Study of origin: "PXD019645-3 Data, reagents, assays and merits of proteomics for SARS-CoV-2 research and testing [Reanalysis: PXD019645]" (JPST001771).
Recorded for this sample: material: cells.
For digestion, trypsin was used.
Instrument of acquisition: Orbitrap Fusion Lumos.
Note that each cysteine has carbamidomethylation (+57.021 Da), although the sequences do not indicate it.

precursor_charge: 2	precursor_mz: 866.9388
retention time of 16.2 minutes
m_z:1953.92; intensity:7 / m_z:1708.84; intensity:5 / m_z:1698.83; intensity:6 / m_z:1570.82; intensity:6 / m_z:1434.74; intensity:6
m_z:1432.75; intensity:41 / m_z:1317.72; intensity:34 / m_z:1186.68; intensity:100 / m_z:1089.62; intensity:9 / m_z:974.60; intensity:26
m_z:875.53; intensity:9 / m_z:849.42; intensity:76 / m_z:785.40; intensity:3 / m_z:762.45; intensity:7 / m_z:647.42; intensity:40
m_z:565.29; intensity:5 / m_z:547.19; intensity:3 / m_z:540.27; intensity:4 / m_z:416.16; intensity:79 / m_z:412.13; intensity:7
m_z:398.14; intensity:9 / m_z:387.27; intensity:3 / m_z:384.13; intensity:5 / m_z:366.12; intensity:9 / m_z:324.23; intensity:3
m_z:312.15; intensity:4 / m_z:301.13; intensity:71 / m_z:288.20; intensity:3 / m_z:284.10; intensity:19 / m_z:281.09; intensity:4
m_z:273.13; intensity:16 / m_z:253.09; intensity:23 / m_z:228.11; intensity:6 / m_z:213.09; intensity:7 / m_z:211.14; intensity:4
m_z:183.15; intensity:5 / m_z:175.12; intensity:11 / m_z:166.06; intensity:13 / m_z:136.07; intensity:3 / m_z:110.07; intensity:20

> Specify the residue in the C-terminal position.
Arginine (R).

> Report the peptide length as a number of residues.
14 residues in total.

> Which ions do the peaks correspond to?
175.12: y1, 288.20: y2, 387.27: y3, 647.42: y5, 762.45: y6, 875.53: y7, 974.60: y8, 1089.62: y9, 1186.68: y10, 1317.72: y11, 1432.75: y12, 785.40: y13^2+, 301.13: b2, 416.16: b3, 547.19: b4, 398.14: b3-18, 273.13: a2, 213.09: internal-PD, 253.09: internal-HD, 312.15: internal-PDV, 384.13: internal-HDM, 540.27: internal-PDVID, 110.07: immonium H, 136.07: immonium Y

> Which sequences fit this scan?
- YHDMPDVIDFLVLR [0.99]